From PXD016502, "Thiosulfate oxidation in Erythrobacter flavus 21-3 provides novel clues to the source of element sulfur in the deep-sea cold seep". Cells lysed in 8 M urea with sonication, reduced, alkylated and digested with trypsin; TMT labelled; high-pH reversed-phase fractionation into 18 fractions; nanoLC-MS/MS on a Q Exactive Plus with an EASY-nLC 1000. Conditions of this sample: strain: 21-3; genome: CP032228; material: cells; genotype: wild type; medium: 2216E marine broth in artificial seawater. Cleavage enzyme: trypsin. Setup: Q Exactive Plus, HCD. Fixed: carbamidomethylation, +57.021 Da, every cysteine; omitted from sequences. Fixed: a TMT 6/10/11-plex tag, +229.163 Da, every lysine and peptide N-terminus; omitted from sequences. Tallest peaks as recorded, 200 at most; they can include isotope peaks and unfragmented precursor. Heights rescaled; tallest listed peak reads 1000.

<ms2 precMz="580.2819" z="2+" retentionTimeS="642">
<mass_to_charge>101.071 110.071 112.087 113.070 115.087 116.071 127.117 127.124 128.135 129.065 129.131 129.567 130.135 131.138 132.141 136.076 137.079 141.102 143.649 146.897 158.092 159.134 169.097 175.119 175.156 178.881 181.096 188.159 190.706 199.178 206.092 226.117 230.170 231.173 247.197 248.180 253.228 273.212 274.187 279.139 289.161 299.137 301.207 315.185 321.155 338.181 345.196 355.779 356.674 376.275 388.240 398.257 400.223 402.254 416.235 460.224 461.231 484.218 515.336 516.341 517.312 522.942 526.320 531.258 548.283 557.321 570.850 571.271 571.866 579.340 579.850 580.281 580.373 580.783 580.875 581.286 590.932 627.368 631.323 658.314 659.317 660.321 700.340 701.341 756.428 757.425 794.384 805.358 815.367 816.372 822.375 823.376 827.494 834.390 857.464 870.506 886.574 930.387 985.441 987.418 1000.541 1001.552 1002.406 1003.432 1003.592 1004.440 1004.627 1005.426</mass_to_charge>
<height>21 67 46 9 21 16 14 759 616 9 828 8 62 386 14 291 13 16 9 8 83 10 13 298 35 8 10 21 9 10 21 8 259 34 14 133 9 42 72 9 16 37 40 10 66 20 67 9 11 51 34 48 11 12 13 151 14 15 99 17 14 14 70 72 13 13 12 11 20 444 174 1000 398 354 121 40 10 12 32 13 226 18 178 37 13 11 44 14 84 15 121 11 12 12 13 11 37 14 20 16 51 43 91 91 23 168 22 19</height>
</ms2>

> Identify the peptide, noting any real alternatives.
- DDAQYYR (firm, 99%)

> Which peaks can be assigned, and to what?
175.12 y1 | 338.18 y2 | 700.34 y5 | 815.37 y6 | 345.20 b1 | 460.22 b2 | 531.26 b3 | 659.32 b4 | 822.38 b5 | 985.44 b6 | 158.09 y1-NH3 | 321.16 y2-NH3 | 484.22 y3-NH3 | 805.36 b5-NH3 | 631.32 a4 | 794.38 a5 | 571.27 precursor-H2O^2 | 580.28 precursor^2 | 101.07 Imm-Q | 112.09 Imm-R-NH3 | 136.08 Imm-Y | 230.17 tag ion | 127.12 tag reporter | 128.14 tag reporter | 129.13 tag reporter | 130.14 tag reporter | 131.14 tag reporter | 132.14 tag reporter+i | 137.08 Imm-Y+i | 231.17 tag ion+i | 461.23 b2+i | 580.78 precursor^2+i | 581.29 precursor^2+2i | 660.32 b4+i | 701.34 y5+i | 816.37 y6+i | 823.38 b5+i